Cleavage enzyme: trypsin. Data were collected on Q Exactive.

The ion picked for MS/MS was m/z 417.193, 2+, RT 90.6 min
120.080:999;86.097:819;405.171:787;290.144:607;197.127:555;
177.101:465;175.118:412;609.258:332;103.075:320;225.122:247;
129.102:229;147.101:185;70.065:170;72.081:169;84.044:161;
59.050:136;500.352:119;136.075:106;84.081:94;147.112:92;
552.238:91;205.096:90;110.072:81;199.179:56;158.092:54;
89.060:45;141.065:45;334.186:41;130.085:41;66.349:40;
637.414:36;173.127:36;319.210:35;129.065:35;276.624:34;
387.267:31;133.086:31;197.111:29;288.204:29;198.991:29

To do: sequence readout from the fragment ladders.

For the precursor at m/z 417.193 in charge state 2+, the neutral mass is 832.371 Da.

y ladder as read from the C-terminus, with water plus a proton (19.018) as the base:
y1 175.118: +156.100 = R
y2 290.144: +115.026 = D
y3 405.171: +115.027 = D
y4 552.238: +147.067 = F
y5 609.258: +57.020 = G
From the end of the y ladder to the whole peptide (MH+): 224.12 = an unread stretch

Reading, N- to C-terminus: <224.12>GFDDR (unresolved stretches are given as masses).

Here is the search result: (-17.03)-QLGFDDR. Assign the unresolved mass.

(-17.03)-QL weighs 224.116, for the gap of 224.12.
Peptide mass: 832.372 Da (calculated).

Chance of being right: 99%
Peak assignments: 120.080 is immonium F, 86.097 is immonium L/I, 405.171 is y3, 290.144 is y2, 197.127 is a2, 177.101 is internal GF-CO, 175.118 is y1, 609.258 is y5, 225.122 is b2, 84.044 is a1, 552.238 is y4, 205.096 is internal GF, 158.092 is y1-NH3, 276.624 is y4++